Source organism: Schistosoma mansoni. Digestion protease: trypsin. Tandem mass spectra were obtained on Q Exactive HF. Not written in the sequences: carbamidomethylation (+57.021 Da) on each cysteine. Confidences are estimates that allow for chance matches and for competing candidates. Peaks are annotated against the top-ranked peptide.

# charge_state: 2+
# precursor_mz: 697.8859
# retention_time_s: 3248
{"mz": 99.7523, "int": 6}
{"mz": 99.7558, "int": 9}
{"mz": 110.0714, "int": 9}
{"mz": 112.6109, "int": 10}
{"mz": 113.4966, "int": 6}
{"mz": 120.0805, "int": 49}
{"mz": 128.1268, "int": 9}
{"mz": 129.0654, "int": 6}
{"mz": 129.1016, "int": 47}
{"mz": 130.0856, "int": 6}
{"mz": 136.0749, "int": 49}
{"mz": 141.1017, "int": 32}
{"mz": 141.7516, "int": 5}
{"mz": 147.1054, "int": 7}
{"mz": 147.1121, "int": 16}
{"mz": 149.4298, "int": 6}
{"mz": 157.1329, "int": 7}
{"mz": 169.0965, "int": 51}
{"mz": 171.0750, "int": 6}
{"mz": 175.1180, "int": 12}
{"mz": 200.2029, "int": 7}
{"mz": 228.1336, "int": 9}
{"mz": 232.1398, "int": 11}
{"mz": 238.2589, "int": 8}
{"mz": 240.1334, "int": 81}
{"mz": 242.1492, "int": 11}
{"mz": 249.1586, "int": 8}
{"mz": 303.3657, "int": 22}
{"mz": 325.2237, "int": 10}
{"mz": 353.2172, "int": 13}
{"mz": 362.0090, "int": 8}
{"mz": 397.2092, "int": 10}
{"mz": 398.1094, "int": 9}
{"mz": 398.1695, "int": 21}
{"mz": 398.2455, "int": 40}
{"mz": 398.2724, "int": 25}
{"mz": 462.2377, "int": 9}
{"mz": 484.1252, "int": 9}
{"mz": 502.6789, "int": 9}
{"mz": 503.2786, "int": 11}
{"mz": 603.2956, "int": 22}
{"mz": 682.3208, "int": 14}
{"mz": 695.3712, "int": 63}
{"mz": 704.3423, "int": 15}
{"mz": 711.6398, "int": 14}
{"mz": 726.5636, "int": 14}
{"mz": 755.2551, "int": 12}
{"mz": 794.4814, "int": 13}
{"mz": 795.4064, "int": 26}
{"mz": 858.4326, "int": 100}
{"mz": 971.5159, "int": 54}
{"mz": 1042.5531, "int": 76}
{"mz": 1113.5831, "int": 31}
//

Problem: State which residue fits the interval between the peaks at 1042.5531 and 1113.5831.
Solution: The peaks are 71.0300 apart, matching alanine (A) with residue mass 71.0371.

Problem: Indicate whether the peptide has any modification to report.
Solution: No reportable modification.

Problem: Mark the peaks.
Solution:
y1: 147.1121
y3: 397.2092
y6: 695.3712
y7: 858.4326
y8: 971.5159
y9: 1042.5531
y10: 1113.5831
b4: 353.2172
y1-18: 129.1016
y1-17: 130.0856
a2: 157.1329
a4: 325.2237
internal APA: 240.1334
imm Y: 136.0749

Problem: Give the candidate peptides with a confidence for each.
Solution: IAPAALYGLQYSK
Probability correct: 0.99

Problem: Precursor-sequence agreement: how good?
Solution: The theoretical m/z is 697.8876, which gives an error of -2.4 ppm.